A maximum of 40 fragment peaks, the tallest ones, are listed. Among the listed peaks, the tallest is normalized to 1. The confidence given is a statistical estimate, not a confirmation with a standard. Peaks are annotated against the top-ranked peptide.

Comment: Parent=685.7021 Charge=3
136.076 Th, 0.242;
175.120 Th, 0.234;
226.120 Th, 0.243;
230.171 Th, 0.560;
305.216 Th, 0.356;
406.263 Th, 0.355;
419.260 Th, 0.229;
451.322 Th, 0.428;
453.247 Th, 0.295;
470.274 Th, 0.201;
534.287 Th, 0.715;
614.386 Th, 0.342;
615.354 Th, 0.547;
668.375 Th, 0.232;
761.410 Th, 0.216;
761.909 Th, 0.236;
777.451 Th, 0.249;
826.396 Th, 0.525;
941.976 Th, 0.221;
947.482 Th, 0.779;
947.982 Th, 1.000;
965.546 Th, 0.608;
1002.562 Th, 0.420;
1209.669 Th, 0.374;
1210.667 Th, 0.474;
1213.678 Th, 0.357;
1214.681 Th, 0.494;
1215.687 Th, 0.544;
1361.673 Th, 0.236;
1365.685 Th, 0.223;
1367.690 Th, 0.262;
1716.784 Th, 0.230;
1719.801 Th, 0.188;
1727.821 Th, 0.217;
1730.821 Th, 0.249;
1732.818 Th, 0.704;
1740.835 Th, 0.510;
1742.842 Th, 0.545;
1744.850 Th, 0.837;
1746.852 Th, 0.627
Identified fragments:
451.322 y1
614.386 y2
777.451 y3
1002.562 y5
615.354 y7^2
761.410 y9^2
419.260 b1
534.287 b2
826.396 b4
136.076 imm. Y
305.216 tag ion
761.909 y9^2 M+1
Proposed peptide: [+304.2071]-NDYEARPQYYK[+304.2071], probability 99%
Mods: a TMTpro tag on the N-terminus and a TMTpro tag on K11
Formula: C81[13C]14H141N19[15N]4O27
Monoisotopic mass: 2054.0718 Da
Mass error: +6.1 ppm
Cleavages seen: 7 of 10
From protein: Protein diaphanous homolog 1 (Diaph1, O08808)
Location: 413-423
Measured neutral mass: 2054.084 Da
Residues whose order the peaks leave open: Y3-E4, A5-R6, P7-Q8

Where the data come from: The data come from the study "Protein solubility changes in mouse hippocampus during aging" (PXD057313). The biological material was derived from Mus musculus. Sample conditions: run type: fraction series; material: hippocampus; fraction: 40. The peptides result from digestion with trypsin. Acquisition: HCD on Orbitrap Exploris 480.